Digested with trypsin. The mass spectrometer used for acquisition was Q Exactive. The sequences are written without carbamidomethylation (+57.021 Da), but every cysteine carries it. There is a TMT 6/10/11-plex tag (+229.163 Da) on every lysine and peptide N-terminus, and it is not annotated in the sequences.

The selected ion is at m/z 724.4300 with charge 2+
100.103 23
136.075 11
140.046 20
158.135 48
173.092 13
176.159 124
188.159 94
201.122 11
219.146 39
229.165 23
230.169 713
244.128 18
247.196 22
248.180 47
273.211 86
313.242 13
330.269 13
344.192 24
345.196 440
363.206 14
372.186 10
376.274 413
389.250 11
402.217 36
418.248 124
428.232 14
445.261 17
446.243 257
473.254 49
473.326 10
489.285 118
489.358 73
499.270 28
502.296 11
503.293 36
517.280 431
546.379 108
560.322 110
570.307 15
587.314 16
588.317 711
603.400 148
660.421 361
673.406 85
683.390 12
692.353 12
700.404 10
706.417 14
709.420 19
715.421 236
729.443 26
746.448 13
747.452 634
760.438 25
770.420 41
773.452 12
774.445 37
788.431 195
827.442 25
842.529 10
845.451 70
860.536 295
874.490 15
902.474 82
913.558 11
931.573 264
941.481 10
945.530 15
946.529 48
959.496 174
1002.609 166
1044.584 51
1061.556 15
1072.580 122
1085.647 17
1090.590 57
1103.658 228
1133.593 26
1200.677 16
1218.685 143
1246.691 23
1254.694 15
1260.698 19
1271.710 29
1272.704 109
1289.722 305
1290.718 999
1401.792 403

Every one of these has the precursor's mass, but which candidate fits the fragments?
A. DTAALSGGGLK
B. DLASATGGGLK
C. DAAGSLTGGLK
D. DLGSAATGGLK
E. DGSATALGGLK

Choice A (DTAALSGGGLK). b and y ion matches: 19 for A, 12 for B, 10 for C, 10 for D and 11 for E.

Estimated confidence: 0.99
Peak identities:
173.092	TA internal
201.122	LS internal
230.169	tag ion
244.128	TAA internal
345.196	b1
376.274	y1
418.248	a2
428.232	b2-H2O
446.243	b2
489.285	a3
489.358	y2
499.270	b3-H2O
517.280	b3
546.379	y3
560.322	a4
570.307	b4-H2O
588.317	b4
603.400	y4
660.421	y5
683.390	b5-H2O
715.421	prec-H2O++
729.443	y6-H2O
747.452	y6
760.438	a6
770.420	b6-H2O
788.431	b6
827.442	b7-H2O
842.529	y7-H2O
845.451	b7
860.536	y7
902.474	b8
913.558	y8-H2O
931.573	y8
941.481	b9-H2O
959.496	b9
1002.609	y9
1044.584	a10
1072.580	b10
1085.647	y10-H2O
1103.658	y10